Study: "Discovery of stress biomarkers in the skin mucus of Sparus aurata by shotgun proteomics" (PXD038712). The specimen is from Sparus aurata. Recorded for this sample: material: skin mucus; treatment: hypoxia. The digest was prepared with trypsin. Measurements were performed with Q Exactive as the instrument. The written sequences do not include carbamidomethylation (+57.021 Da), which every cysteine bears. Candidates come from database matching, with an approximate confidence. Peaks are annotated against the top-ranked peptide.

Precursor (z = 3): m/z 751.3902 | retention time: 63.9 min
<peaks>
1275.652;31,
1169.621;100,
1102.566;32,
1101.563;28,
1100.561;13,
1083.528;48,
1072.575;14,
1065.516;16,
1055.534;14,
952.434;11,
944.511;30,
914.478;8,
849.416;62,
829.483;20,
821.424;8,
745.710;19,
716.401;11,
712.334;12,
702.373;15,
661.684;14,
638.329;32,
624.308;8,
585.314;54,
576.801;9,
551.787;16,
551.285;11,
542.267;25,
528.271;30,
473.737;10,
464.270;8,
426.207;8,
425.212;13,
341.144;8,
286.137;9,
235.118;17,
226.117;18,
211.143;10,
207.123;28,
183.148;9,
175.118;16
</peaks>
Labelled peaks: 175.118 is y1, 716.401 is y6, 829.483 is y7, 944.511 is y8, 1072.575 is y9, 1169.621 is y10, 585.314 is y10 2+, 702.373 is y12 2+, 661.684 is y17 3+, 426.207 is b4, 624.308 is b6, 849.416 is b8, 425.212 is b8 2+, 473.737 is b9 2+, 1083.528 is b10, 542.267 is b10 2+, 712.334 is b13 2+, 1055.534 is y9-NH3, 528.271 is y9-NH3 2+, 576.801 is y10-NH3 2+, 1065.516 is b10-H2O, 821.424 is a8, 745.710 is precursor-NH3 3+, 207.123 is int PH-CO, 226.117 is int PQ, 235.118 is int PH, 341.144 is int PQD
Suggested sequence: GPDRPTPQPHPQDLNSLVQR (0.99)
Modified residues: none
Elemental formula: C96H154N32O31
Precursor mass error: +1.3 ppm
Bonds covered: 11 of 19